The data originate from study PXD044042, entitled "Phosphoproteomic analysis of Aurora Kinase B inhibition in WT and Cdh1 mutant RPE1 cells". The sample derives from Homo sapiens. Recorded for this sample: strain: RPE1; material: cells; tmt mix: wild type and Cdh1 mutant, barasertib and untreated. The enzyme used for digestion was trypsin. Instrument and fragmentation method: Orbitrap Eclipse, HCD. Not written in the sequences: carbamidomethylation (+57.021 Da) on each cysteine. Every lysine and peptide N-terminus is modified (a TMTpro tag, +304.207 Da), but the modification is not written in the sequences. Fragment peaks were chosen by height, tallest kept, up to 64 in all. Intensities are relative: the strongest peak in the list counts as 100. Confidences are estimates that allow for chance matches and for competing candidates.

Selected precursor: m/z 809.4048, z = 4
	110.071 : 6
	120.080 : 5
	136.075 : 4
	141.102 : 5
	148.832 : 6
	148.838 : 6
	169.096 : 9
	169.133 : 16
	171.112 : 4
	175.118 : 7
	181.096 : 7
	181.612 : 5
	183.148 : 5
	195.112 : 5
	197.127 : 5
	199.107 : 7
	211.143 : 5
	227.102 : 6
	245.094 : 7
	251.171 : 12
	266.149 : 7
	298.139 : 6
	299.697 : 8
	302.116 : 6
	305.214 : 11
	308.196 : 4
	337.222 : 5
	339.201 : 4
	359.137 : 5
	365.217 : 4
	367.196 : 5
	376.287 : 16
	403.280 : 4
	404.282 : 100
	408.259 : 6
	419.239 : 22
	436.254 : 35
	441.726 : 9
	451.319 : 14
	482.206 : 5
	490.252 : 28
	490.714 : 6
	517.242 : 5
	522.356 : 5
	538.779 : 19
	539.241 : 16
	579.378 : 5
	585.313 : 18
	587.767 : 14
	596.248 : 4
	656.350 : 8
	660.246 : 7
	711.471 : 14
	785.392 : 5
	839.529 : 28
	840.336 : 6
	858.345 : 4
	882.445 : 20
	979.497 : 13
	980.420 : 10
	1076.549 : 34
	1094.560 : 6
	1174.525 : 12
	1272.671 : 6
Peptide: VPPLQPM[+15.9949]GPTCPTPAPVPPPEAPS[+79.9663]PFR (probable)
Mods: oxidation on M7 and phosphorylation on S24 | Elemental formula: C138[13C]7H226N33[15N]2O42PS2 | Theoretical neutral mass: 3233.5979 Da | Share of listed intensity explained: 84% | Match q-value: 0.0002 | Protein: Proline-, glutamic acid- and leucine-rich protein 1 (PELP1, Q8IZL8) | Protein's organism: Homo sapiens
Ion assignments: 120.080 is immonium F; 141.102 is internal-PA-CO; 169.096 is internal-PA; 169.133 is internal-PV-CO; 171.112 is internal-PT-CO; 175.118 is y1; 181.096 is internal-PT-H2O; 183.148 is internal-PL-CO; 195.112 is internal-PP; 197.127 is internal-PV; 199.107 is internal-PT; 211.143 is internal-PL; 227.102 is internal-PE; 245.094 is internal-PM[+15.9949]; 266.149 is internal-PAP; 298.139 is internal-PEA; 302.116 is internal-PM[+15.9949]G; 305.214 is intact tag; 308.196 is internal-PPL; 339.201 is internal-PLQ; 359.137 is internal-PTC; 365.217 is internal-PAPV; 367.196 is internal-PTPA; 376.287 is a1; 404.282 is b1; 419.239 is y3; 436.254 is internal-PPLQ; 441.726 is y8-H3PO4^2+; 482.206 is y8-NH3^2+; 490.252 is y9-H3PO4^2+; 490.714 is y8^2+; 538.779 is y10-H3PO4^2+; 539.241 is y9^2+; 585.313 is y5-H3PO4; 587.767 is y10^2+; 656.350 is y6-H3PO4; 660.246 is internal-PM[+15.9949]GPTC; 711.471 is b4; 785.392 is y7-H3PO4; 839.529 is b5; 882.445 is y8-H3PO4; 979.497 is y9-H3PO4; 980.420 is y8; 1076.549 is y10-H3PO4; 1174.525 is y10; 1272.671 is y12-H3PO4